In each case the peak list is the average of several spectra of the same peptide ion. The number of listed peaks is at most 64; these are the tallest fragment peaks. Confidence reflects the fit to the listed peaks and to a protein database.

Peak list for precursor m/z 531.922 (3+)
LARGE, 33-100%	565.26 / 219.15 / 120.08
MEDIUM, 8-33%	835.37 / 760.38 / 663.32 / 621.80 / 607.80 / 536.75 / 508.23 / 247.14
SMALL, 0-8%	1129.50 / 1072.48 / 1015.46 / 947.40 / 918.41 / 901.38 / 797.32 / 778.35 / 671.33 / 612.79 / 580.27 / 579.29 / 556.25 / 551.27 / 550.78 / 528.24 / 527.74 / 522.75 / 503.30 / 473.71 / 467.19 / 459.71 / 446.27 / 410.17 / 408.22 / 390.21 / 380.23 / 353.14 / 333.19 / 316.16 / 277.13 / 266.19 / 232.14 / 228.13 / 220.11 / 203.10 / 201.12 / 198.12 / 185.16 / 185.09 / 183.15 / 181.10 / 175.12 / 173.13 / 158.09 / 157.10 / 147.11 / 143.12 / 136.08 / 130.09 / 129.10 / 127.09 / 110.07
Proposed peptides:
* FVIGGPM(cam)GDC(cam)GLTGR (confidence 95%)
PTMs: carbamidomethylation on M7 and carbamidomethylation on C10; Elemental formula: C67H108N20O21S2; Matched intensity: 49%; Cleavages seen: 9 of 14; From protein: S-adenosylmethionine synthase (metK, P0A817); Organism: Escherichia coli
Peak annotations:
F immonium 120.08
a2+ 219.15
y8+ 835.37
b2+ 247.14
y6+ 663.32
y5+ 503.30
y3+ 333.19
y1+ 175.12
y7+ 778.35
y2+ 232.14
int(IGG) 228.13
y1-NH3+ 158.09
y4+ 446.27
y3-NH3+ 316.16

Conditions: The sample was prepared from Escherichia coli. Fragmentation used: HCD.